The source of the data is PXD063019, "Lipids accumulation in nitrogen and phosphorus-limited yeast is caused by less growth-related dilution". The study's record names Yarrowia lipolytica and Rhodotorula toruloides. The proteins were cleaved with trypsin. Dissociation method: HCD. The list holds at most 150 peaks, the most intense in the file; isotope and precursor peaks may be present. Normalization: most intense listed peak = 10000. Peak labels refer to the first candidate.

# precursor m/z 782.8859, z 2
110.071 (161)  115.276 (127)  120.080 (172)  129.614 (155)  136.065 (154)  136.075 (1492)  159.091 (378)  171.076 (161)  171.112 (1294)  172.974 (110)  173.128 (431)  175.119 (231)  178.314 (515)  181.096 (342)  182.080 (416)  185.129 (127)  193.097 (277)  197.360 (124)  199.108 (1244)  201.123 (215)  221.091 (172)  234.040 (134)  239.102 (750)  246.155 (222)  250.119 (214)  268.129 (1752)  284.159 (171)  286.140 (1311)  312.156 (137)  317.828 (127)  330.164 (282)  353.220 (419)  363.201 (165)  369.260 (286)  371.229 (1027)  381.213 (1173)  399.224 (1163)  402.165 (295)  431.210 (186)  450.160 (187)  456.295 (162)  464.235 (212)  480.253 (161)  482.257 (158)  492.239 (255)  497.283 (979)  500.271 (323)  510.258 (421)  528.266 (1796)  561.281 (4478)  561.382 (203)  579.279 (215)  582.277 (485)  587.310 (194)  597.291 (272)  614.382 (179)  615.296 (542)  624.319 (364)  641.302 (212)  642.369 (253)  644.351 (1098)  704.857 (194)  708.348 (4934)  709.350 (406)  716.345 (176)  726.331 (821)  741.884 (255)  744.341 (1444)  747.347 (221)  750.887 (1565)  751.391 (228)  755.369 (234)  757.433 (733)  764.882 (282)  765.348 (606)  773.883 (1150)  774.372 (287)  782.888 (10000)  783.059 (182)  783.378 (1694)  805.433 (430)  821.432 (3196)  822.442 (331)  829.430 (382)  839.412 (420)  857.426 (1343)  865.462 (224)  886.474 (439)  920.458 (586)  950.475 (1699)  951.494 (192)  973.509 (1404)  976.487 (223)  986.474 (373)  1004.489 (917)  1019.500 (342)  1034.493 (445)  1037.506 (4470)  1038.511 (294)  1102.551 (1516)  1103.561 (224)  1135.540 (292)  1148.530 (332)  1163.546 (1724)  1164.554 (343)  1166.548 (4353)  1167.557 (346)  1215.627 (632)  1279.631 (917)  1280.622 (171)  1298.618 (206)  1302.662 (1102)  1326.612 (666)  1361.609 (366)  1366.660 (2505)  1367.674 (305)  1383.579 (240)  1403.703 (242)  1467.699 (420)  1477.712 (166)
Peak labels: 175.119 (y_1 +R); 246.155 (y_2 +A); 561.281 (y_5 +PAM[+15.9949]); 708.348 (y_6 +F); 821.432 (y_7 +I); 950.475 (y_8 +E); 1037.506 (y_9 +S); 1166.548 (y_10 +E); 1279.631 (y_11 +I); 1366.660 (y_12 +S); 1467.699 (y_13 +T); 199.108 (b_2 +PT); 286.140 (b_3 +S); 399.224 (b_4 +I); 528.266 (b_5 +E); 615.296 (b_6 +S); 744.341 (b_7 +E); 857.426 (b_8 +I); 1004.489 (b_9 +F); 497.283 (y_5-CH4SO); 644.351 (y_6-CH4SO); 757.433 (y_7-CH4SO); 886.474 (y_8-CH4SO); 973.509 (y_9-CH4SO); 1019.500 (y_9-H2O); 1102.551 (y_10-CH4SO); 1148.530 (y_10-H2O); 1215.627 (y_11-CH4SO); 1302.662 (y_12-CH4SO); 181.096 (b_2-H2O); 268.129 (b_3-H2O); 381.213 (b_4-H2O); 510.258 (b_5-H2O); 597.291 (b_6-H2O); 726.331 (b_7-H2O); 839.412 (b_8-H2O); 986.474 (b_9-H2O); 171.112 (a_2); 371.229 (a_4); 500.271 (a_5); 716.345 (a_7); 829.430 (a_8); 750.887 (parent-CH4SO^2); 773.883 (parent-H2O^2); 774.372 (parent-NH3^2); 782.888 (parent^2); 173.128 (internal SI-CO); 201.123 (internal SI); 312.156 (internal SIE-H2O); 330.164 (internal SIE); 431.210 (internal TSIE); 120.080 (F immonium); 709.350 (y_6+i); 751.391 (parent-CH4SO^2+i); 822.442 (y_7+i); 1038.511 (y_9+i); 1103.561 (y_10-CH4SO+i); 1167.557 (y_10+i); 1367.674 (y_12+i)
Sequences that fit:
- PTSIESEIFPAM[+15.9949]AR | secure, 98%
PTMs: oxidation on M12; Matched intensity: 78%; Cleavages seen: 11 of 13; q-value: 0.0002; Stretches of unproven order: P10-M12